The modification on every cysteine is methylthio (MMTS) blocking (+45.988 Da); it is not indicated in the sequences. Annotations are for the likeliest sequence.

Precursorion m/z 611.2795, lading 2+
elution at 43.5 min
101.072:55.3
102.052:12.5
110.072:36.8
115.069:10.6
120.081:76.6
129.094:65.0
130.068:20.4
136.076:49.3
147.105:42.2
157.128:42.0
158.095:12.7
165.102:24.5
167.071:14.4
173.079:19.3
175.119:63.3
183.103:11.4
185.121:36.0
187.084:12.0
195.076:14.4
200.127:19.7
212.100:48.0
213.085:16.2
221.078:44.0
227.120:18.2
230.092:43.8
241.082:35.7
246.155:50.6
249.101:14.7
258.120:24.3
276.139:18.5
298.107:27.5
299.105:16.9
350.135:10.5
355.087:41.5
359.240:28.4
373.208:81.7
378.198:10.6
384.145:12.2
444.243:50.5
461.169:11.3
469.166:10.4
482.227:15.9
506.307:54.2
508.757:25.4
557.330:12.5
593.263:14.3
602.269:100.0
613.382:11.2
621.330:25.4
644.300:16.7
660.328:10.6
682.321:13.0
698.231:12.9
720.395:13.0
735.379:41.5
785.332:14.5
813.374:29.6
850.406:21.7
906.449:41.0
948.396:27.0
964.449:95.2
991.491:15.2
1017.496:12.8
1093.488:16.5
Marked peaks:
ion	m/z
y1 +R	175.119
y2 +A	246.155
y3 +I	359.240
y4 +F	506.307
y5 +D	621.330
y6 +N	735.379
y7 +D	850.406
y9 +GG	964.449
y10 +E	1093.488
y1-NH3	158.095
b2-NH3	241.082
b3-NH3	298.107
b5-H2O	469.166
b7-H2O	698.231
a1	101.072
prec-H2O++	602.269
F immonium	120.081
Proposed peptides:
- QEGGDNDFIAR, firm
Modified residues: none
Elemental formula: C50H76N16O20
Matched intensity: 38%
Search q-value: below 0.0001
Neutral mass: 1220.544 Da
Residues the ladder does not order: none
Probably mixed in: LAQGEYIAPEK/2 at m/z 609.82, with y3 373.208, y4 444.243, y5 557.330, y6 720.395

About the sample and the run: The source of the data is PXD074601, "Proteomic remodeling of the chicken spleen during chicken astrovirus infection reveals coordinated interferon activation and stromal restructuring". The sample analysed here came from Gallus gallus. Digest: trypsin. Instrument of acquisition: Q Exactive.